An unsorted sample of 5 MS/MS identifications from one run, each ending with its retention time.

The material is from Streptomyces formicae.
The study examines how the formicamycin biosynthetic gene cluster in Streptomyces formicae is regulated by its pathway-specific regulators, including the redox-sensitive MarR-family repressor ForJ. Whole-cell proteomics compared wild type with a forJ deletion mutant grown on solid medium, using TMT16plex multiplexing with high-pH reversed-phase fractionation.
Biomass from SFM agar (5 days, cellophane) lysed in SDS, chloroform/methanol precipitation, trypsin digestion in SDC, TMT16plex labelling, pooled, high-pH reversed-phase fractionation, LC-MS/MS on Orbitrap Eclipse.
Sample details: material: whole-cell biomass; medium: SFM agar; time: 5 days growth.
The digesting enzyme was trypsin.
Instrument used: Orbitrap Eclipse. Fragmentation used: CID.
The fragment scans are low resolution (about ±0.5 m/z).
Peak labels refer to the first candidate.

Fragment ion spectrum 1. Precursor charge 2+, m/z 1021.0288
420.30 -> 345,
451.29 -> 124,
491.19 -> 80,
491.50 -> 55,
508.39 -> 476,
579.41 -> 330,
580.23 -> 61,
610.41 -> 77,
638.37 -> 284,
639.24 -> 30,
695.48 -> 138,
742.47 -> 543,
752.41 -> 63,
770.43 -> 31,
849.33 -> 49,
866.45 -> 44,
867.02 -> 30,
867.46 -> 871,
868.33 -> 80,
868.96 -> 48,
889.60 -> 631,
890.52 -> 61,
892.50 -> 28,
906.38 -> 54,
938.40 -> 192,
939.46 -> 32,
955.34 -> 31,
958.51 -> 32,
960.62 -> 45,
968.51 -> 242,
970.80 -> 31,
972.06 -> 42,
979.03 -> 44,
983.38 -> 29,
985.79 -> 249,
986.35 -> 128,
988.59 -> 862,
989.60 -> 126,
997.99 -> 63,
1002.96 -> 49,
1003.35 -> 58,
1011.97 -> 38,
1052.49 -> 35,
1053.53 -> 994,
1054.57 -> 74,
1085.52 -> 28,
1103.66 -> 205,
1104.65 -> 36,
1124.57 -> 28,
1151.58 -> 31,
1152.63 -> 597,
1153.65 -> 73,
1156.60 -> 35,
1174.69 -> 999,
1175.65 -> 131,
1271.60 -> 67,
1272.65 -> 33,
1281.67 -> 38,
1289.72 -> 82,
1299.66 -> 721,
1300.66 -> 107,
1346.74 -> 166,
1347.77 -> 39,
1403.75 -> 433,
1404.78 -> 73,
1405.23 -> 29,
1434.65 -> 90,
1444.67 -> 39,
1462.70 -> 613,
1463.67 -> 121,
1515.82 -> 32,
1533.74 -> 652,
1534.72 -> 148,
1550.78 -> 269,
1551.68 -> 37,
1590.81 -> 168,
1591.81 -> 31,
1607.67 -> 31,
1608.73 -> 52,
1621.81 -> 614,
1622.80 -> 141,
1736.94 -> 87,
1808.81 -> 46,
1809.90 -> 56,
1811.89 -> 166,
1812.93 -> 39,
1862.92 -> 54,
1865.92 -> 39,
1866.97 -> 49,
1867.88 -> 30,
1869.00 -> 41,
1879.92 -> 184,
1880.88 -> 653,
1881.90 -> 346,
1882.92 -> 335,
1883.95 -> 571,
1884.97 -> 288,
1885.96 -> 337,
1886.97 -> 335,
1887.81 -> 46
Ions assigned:
451.29 → y1 +K[TMTpro]
508.39 → y2 +G
579.41 → y3 +A
742.47 → y4 +Y
889.60 → y5 +F
988.59 → y6 +V
1103.66 → y7 +D
1174.69 → y8 +A
1289.72 → y9 +D
1346.74 → y10 +G
1403.75 → y11 +G
1550.78 → y12 +F
1621.81 → y13 +A
420.30 → b1 +[TMTpro]-D
638.37 → b3 +AF
695.48 → b4 +G
752.41 → b5 +G
867.46 → b6 +D
938.40 → b7 +A
1053.53 → b8 +D
1152.63 → b9 +V
1299.66 → b10 +F
1462.70 → b11 +Y
1533.74 → b12 +A
1590.81 → b13 +G
1156.60 → y8-H2O
1281.67 → b10-H2O
1444.67 → b11-H2O
1515.82 → b12-H2O
610.41 → a3
1124.57 → a9
1434.65 → a11
580.23 → y3 isotope
639.24 → b3 isotope
868.33 → b6 isotope
890.52 → y5 isotope
939.46 → b7 isotope
989.60 → y6 isotope
1054.57 → b8 isotope
1104.65 → y7 isotope
1153.65 → b9 isotope
1175.65 → y8 isotope
1300.66 → b10 isotope
1347.77 → y10 isotope
1404.78 → y11 isotope
1463.67 → b11 isotope
1534.72 → b12 isotope
1551.68 → y12 isotope
1591.81 → b13 isotope
1622.80 → y13 isotope
Possible peptides:
* [TMTpro]-DAFGGDADVFYAGK[TMTpro] 0.99
Eluted at 79.5 min

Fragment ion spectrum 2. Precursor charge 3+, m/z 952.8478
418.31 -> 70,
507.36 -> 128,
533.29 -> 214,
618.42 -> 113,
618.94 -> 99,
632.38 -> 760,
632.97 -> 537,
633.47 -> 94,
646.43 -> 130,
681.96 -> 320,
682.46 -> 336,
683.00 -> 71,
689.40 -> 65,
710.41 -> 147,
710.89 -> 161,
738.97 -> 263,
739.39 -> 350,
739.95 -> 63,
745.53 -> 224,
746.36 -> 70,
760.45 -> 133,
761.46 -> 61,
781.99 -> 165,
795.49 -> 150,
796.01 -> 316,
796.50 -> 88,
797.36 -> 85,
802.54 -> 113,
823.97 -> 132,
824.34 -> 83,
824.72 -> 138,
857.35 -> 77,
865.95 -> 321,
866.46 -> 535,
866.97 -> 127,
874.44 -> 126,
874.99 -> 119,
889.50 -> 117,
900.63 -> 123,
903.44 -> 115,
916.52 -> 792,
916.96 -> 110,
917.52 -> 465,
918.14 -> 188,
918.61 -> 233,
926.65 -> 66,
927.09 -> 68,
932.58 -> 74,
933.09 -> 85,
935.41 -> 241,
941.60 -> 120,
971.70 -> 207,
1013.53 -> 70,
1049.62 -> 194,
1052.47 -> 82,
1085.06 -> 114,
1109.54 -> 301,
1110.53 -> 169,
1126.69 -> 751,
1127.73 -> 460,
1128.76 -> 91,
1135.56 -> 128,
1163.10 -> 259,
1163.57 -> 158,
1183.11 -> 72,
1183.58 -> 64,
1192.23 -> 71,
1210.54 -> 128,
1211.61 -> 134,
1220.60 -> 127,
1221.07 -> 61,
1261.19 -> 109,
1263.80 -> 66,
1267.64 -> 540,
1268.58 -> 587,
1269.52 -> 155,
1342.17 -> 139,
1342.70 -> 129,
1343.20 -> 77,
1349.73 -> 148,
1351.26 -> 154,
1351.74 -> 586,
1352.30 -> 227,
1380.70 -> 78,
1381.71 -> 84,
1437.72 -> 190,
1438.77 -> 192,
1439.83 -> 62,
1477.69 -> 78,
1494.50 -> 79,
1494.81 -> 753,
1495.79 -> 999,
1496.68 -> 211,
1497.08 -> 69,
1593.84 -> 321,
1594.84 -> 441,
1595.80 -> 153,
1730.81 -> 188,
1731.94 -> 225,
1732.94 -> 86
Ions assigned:
689.40 → y5
760.45 → y6 +A
889.50 → y7 +E
1052.47 → y8 +Y
1109.54 → y9 +G
1210.54 → y10 +T
1267.64 → y11 +G
1380.70 → y12 +I
1437.72 → y13 +G
1494.81 → y14 +G
1593.84 → y15 +V
1730.81 → y16 +H
865.95 → y16(2+)
1163.10 → y22(2+)
1220.60 → y23(2+) +D
418.31 → b1 +[TMTpro]-L
533.29 → b2 +D
646.43 → b3 +L
745.53 → b4 +V
802.54 → b5 +G
916.52 → b6 +N
1013.53 → b7 +P
1126.69 → b8 +I
1263.80 → b9 +H
632.38 → b9(2+)
681.96 → b10(2+) +V
795.49 → b13(2+) +GGI
823.97 → b14(2+) +G
874.44 → b15(2+) +T
1085.06 → b19(2+)
1477.69 → y14-NH3
618.42 → a3
710.41 → b11(2+) or y13-H2O(2+)
738.97 → b12(2+) or y14-H2O(2+)
746.36 → b4 isotope
761.46 → y6 isotope
1110.53 → y9 isotope
1127.73 → b8 isotope
1381.71 → y12 isotope
1438.77 → y13 isotope
1731.94 → y16 isotope
Possible peptides:
* [TMTpro]-LDLVGNPIHVGGIGTGYEATLHYR 0.99
Eluted at 83.5 min

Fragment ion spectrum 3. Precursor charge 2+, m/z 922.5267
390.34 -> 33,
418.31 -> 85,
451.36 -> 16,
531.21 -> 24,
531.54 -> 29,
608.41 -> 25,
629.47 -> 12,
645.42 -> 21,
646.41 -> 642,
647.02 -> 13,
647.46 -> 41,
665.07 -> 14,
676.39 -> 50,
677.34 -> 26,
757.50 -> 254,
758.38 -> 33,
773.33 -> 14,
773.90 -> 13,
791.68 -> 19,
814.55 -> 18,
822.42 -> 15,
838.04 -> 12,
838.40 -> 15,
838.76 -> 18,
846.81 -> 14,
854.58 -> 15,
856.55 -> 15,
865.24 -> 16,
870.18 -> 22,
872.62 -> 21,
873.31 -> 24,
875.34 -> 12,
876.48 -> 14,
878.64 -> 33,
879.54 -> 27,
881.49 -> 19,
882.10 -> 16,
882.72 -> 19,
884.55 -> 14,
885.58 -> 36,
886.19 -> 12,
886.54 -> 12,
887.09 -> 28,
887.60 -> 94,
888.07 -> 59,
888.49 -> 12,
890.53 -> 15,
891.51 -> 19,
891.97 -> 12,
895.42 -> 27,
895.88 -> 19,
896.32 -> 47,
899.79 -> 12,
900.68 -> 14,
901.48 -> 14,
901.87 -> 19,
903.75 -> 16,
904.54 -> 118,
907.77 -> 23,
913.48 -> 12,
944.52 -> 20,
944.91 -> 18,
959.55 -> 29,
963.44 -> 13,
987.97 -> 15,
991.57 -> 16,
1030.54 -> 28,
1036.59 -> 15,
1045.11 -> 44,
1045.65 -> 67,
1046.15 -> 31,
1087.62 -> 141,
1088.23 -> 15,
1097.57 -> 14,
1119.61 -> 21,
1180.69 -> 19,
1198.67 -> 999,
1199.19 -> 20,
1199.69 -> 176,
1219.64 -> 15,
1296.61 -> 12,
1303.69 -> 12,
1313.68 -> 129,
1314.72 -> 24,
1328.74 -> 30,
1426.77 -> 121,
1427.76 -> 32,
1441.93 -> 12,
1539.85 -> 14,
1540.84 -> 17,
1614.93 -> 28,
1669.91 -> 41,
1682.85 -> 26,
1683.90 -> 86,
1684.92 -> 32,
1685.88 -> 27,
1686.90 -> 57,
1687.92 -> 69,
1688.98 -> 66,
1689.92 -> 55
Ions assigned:
757.50 → y7
872.62 → y8 +D
959.55 → y9 +S
1030.54 → y10 +A
1198.67 → y12 +PA
1313.68 → y13 +D
1426.77 → y14 +L
418.31 → b1 +[TMTpro]-L
531.54 → b2 +L
646.41 → b3 +D
885.58 → b6 +PAA
1087.62 → b8 +SD
1328.74 → b11 +GAL
1669.91 → b14 +LVE
390.34 → a1
758.38 → y7 isotope
1314.72 → y13 isotope
1427.76 → y14 isotope
Possible peptides:
* [TMTpro]-LLDPAASDGALLVER 0.99
Eluted at 86.4 min

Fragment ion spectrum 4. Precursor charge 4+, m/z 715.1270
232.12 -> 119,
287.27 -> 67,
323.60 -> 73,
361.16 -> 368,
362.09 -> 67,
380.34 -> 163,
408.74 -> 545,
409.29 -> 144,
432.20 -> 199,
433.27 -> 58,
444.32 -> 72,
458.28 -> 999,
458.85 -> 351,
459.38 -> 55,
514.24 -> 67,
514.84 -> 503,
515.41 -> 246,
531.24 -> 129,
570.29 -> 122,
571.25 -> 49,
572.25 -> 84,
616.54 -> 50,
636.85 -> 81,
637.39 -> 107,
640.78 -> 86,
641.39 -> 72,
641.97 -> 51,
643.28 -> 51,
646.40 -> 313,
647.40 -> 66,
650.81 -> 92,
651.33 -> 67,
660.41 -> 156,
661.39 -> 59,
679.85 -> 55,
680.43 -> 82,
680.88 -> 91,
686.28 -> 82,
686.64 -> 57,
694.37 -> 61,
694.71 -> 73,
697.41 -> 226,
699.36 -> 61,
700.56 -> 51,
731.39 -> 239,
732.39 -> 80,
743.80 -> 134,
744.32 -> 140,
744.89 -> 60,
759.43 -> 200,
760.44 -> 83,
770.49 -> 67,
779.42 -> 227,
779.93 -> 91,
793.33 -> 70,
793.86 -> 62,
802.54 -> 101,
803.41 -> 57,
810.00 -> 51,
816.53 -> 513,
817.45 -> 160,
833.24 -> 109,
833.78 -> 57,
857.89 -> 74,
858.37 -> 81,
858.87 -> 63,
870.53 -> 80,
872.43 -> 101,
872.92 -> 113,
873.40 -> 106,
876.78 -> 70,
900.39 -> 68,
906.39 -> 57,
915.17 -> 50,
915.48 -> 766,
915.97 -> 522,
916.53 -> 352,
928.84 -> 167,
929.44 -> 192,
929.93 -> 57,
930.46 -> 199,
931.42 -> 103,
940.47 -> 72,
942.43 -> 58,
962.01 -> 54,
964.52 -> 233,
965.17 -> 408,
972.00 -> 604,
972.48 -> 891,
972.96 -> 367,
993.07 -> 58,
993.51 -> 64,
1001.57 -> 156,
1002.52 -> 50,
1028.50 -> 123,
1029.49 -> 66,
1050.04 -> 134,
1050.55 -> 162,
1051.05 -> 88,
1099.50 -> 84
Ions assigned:
232.12 → y2 +GR
361.16 → y3 +E
432.20 → y4 +A
531.24 → y5 +V
660.41 → y6 +E
731.39 → y7 +A
802.54 → y8 +A
873.40 → y9 +A
930.46 → y10 +G
1001.57 → y11 +A
650.81 → y14(2+) +DAI
686.28 → y15(2+) +A
793.33 → y17(2+) +DV
858.37 → y18(2+) +E
972.00 → y20(2+) +LD
1050.04 → y22(2+) +GV
646.40 → b4
759.43 → b5 +L
816.53 → b6 +G
408.74 → b6(2+)
458.28 → b7(2+) +V
514.84 → b8(2+) +L
779.42 → b13(2+)
872.92 → b15(2+) +DA
964.52 → b17(2+) +IA
993.07 → b18(2+) +G
1099.50 → b21(2+) +AAA
514.24 → y5-NH3
643.28 → y6-NH3
915.48 → y19(2+) or b7
1028.50 → b19(2+) or b8
362.09 → y3 isotope
433.27 → y4 isotope
647.40 → b4 isotope
661.39 → y6 isotope
732.39 → y7 isotope
760.44 → b5 isotope
803.41 → y8 isotope
817.45 → b6 isotope
931.42 → y10 isotope
1002.52 → y11 isotope
Possible peptides:
* [TMTpro]-VNAGLGVLDEDVADAIAGAAAEVAEGR 0.99
Eluted at 113.8 min

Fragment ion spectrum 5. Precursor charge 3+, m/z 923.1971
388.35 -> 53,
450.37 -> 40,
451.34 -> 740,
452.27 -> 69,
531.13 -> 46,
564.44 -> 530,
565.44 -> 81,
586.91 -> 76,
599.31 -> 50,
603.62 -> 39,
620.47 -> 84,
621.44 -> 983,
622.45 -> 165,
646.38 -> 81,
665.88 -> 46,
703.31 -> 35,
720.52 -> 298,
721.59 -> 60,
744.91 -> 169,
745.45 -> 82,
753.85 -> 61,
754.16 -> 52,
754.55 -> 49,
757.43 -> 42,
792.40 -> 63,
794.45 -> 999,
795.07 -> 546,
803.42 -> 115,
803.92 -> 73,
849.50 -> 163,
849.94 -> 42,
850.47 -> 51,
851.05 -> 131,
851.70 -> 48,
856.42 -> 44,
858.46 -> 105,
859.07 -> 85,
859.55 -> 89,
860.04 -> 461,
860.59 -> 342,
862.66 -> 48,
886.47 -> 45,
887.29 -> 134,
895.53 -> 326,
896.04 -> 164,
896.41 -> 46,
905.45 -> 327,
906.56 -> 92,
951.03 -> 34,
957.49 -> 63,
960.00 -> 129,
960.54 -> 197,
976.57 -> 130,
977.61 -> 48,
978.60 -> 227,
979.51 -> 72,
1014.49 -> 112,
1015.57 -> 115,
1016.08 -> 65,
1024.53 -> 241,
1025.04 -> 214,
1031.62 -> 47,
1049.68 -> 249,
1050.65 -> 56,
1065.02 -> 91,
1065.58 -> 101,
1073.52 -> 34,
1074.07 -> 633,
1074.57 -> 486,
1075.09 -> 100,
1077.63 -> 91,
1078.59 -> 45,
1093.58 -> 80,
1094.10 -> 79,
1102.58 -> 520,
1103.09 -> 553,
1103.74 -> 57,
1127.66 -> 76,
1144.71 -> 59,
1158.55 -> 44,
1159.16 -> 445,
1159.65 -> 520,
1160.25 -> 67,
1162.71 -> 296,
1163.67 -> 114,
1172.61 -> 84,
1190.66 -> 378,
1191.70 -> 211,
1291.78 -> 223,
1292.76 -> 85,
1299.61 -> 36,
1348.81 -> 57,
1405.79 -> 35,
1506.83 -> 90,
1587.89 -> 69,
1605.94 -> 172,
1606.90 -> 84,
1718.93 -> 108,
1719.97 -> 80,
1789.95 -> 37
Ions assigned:
451.34 → y1 +K[TMTpro]
564.44 → y2 +L
621.44 → y3 +G
720.52 → y4 +V
849.50 → y5 +E
978.60 → y6 +E
1049.68 → y7 +A
1162.71 → y8 +I
620.47 → b3 +[TMTpro]-AML
792.40 → b5 +GD
905.45 → b6 +I
976.57 → b7 +A
1077.63 → b8 +T
1190.66 → b9 +L
1291.78 → b10 +T
646.38 → b10(2+)
1348.81 → b11 +G
1405.79 → b12 +G
1506.83 → b13 +T
753.85 → b13(2+)
1605.94 → b14 +V
803.42 → b14(2+)
1718.93 → b15 +I
860.04 → b15(2+)
1789.95 → b16 +A
895.53 → b16(2+)
960.00 → b17(2+) +E
1024.53 → b18(2+) +E
1074.07 → b19(2+) +V
1103.09 → b20(2+) +G
1159.16 → b21(2+) +L
1031.62 → y7-H2O
1144.71 → y8-H2O
1172.61 → b9-H2O
665.88 → b11-H2O(2+)
744.91 → b13-H2O(2+)
1587.89 → b14-H2O
794.45 → b14-H2O(2+)
851.05 → b15-H2O(2+)
951.03 → b17-H2O(2+)
1015.57 → b18-H2O(2+)
1093.58 → b20-H2O(2+)
452.27 → y1 isotope
565.44 → y2 isotope
622.45 → y3 isotope
721.59 → y4 isotope
906.56 → b6 isotope
977.61 → b7 isotope
979.51 → y6 isotope
1050.65 → y7 isotope
1078.59 → b8 isotope
1163.67 → y8 isotope
1191.70 → b9 isotope
1292.76 → b10 isotope
1606.90 → b14 isotope
1719.97 → b15 isotope
Possible peptides:
* [TMTpro]-AMLGDIATLTGGTVIAEEVGLK[TMTpro] 0.99
Eluted at 107.7 min